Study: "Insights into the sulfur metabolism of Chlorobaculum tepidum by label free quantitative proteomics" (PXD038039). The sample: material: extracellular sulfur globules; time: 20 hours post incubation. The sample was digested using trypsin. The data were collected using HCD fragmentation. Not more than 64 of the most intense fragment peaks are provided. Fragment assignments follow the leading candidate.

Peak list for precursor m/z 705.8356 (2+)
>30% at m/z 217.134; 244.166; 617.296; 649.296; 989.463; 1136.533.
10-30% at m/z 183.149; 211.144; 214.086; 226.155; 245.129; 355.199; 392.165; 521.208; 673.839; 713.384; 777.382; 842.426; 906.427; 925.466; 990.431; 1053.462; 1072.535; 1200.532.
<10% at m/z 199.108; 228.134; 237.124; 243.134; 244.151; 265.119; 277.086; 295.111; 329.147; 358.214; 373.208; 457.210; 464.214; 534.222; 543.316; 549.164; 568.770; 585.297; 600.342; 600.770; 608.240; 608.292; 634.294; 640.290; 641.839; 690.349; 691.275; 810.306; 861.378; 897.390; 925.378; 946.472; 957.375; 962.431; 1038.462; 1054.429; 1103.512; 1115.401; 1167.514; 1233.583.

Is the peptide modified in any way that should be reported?
Yes, list oxidation on M4 and oxidation on M7.

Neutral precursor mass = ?
Result 1409.657 Da; calc: (m/z − 1.00728) × 2.

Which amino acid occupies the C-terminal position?
Lysine, i.e. K.

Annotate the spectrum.
mz,ion
244.166,y2
373.208,y3
543.316,y5
690.349,y6
777.382,y7
906.427,y8
1053.462,y9
1200.532,y10
600.770,y10++
649.296,y11++
211.144,b2
358.214,b3
634.294,b5
925.378,b8
1038.462,b9
1167.514,b10
226.155,y2-H2O
355.199,y3-H2O
713.384,y7-CH4SO
842.426,y8-CH4SO
989.463,y9-CH4SO
1136.533,y10-CH4SO
568.770,y10-CH4SO++
1233.583,y11-CH4SO
617.296,y11-CH4SO++
640.290,y11-H2O++
861.378,b8-CH4SO
1103.512,b10-CH4SO
183.149,a2
897.390,a8
673.839,p-CH4SO++
217.134,internal PF-CO
243.134,internal LE
245.129,internal PF
277.086,internal M[Oxidation]E
295.111,internal FM[Oxidation]
392.165,internal PFM[Oxidation]
521.208,internal PFM[Oxidation]E
608.240,internal PFM[Oxidation]ES

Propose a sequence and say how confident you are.
LPFM[Oxidation]ESM[Oxidation]GLEPK
Probability correct: 99%
Runners-up: none close